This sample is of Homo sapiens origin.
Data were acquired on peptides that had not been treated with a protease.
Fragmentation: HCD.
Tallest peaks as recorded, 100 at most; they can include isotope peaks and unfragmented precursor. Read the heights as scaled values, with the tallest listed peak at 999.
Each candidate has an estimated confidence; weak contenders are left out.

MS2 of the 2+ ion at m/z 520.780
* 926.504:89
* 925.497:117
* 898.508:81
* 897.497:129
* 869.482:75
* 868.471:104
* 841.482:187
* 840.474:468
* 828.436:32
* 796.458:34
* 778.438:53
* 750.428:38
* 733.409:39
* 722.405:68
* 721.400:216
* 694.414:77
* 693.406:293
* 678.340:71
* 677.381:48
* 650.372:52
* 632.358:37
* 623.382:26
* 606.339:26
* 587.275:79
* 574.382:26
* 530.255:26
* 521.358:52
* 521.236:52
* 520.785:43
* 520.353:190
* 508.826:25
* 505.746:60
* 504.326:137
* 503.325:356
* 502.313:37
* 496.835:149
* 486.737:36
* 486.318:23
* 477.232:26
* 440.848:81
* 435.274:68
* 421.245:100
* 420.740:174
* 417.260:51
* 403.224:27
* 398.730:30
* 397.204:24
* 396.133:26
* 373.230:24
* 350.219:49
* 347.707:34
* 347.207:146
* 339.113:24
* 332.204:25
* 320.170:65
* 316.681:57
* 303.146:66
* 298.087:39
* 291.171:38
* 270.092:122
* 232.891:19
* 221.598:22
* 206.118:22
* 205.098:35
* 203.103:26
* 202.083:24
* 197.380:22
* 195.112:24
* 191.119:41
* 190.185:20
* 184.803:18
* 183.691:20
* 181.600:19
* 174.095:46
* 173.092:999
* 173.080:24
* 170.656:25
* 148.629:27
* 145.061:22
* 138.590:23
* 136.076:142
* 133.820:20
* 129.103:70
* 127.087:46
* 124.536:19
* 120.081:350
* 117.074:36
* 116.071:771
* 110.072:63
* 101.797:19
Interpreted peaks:
- 116.071: y1 +P
- 173.092: y2 +G
- 320.170: b2 +YR
- 650.372: b5 +KTT
- 721.400: b6 +A
- 868.471: b7 +F
- 925.497: b8 +G
- 303.146: b2-NH3
- 632.358: b5-H2O
- 316.681: b5-H2O^2
- 693.406: a6
- 840.474: a7
- 897.497: a8
- 203.103: TT internal
- 205.098: FG internal
- 120.081: imm. F
- 136.076: imm. Y
- 117.074: y1 iso1
- 174.095: y2 iso1
- 694.414: a6 iso1
- 722.405: b6 iso1
- 841.482: a7 iso1
- 869.482: b7 iso1
- 926.504: b8 iso1
Possible peptides:
1) YRKTTAFGP | very likely, 95%
Formula: C48H73N13O13 | Calculated monoisotopic mass: 1039.5451 Da | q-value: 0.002 | Protein: Protein LSM14 homolog A (LSM14A, Q8ND56) | Position in protein: 455-463 | Organism: Homo sapiens | Observed mass: 1039.545 Da